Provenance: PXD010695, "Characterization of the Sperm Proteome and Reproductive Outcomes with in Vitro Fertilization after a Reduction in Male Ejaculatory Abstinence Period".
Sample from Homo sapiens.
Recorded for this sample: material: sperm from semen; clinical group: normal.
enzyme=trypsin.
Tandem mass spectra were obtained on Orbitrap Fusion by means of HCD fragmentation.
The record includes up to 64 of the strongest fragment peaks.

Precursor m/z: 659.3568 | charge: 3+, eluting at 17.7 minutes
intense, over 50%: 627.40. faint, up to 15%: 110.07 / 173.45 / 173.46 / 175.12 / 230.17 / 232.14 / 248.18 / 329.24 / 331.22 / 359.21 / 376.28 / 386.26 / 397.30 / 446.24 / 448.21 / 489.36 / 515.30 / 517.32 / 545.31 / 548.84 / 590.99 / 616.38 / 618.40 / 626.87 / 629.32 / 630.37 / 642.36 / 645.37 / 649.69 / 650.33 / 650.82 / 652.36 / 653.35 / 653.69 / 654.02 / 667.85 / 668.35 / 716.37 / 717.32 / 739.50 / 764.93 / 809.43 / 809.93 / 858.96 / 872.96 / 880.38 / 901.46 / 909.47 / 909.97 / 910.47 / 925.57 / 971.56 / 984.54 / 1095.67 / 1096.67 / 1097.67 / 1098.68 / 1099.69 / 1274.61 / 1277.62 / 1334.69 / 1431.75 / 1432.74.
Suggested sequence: (tmt)-ESVPPK(tmt)YPGDSEGR
ID confidence: secure, 99%
Calculated monoisotopic mass: 1975.0417 Da
Share of listed intensity explained: 38%
Bonds covered: 9 of 13
Protein's organism: Homo sapiens
Neutral mass: 1975.049 Da
Residues the ladder does not order: P5-K6, P8-D10, S11-E12
Ions assigned:
  175.12 y1
  230.17 whole tag
  232.14 y2
  331.22 a1
  359.21 b1
  446.24 b2
  448.21 y4
  517.32 a3
  545.31 b3
  548.84 b6++
  630.37 b7++
  653.35 parent-H2O+++
  653.69 parent-H2O+++ iso1
  654.02 parent-H2O+++ iso2
  667.85 y10++
  668.35 y10++ iso1
  716.37 y11++
  717.32 y7
  764.93 b10++
  809.43 y13++
  809.93 y13++ iso1
  872.96 b12++
  880.38 y8
  1096.67 b6
  1097.67 b6 iso1
  1098.68 b6 iso2
  1334.69 y10
  1431.75 y11
  1432.74 y11 iso1